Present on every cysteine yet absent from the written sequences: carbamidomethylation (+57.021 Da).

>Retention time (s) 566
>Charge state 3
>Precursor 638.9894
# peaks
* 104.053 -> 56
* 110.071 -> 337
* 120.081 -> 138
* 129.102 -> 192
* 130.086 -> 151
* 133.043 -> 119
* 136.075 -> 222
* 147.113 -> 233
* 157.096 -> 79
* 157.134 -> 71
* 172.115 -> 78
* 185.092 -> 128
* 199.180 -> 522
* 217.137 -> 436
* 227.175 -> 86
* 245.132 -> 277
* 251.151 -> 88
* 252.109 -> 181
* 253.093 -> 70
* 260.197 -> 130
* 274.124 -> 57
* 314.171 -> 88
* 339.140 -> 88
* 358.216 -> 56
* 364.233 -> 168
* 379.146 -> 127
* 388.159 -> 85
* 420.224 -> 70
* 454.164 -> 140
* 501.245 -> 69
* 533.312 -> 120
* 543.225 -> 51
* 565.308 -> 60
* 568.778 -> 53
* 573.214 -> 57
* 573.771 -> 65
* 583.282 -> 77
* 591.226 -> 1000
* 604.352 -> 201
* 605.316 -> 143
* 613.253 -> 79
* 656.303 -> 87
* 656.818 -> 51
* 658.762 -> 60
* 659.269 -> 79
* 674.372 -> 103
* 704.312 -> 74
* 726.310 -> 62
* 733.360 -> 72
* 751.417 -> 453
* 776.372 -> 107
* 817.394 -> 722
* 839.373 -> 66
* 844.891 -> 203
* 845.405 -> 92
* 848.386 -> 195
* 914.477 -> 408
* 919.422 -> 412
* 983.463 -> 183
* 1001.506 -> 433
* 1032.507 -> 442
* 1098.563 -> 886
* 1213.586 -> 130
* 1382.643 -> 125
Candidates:
1) LIHNSHDPSYFACLIK (almost certain, 99%)
Modified residues: only the fixed ones | Formula: C87H131N23O24S | Monoisotopic mass: 1913.9458 Da | Share of listed intensity explained: 63% | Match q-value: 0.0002 | Neutral mass: 1913.946 Da
Peaks accounted for:
Imm-H	110.071
Imm-F	120.081
y1-H2O	129.102
y1-NH3	130.086
Imm-C(cam)	133.043
Imm-Y	136.075
y1	147.113
int. PS-CO	157.096
int. PS	185.092
a2	199.180
b2	227.175
int. IH	251.151
int. HN	252.109
int. HD	253.093
y2	260.197
int. CL	274.124
int. HNS	339.140
b3	364.233
int. FAC	379.146
int. NSHD	454.164
b9++	501.245
y4	533.312
b5	565.308
b10-H2O++	573.771
y5	604.352
b11++	656.303
y6	751.417
y13++	776.372
b7	817.394
y14++	844.891
y7	914.477
b9-H2O	983.463
y8	1001.506
y9	1098.563
y10	1213.586
b12	1382.643

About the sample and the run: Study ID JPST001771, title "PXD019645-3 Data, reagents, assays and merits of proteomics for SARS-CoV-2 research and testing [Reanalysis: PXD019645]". Conditions of this sample: material: cells. Proteins were proteolysed with trypsin. Mass spectrometer: Orbitrap Fusion Lumos.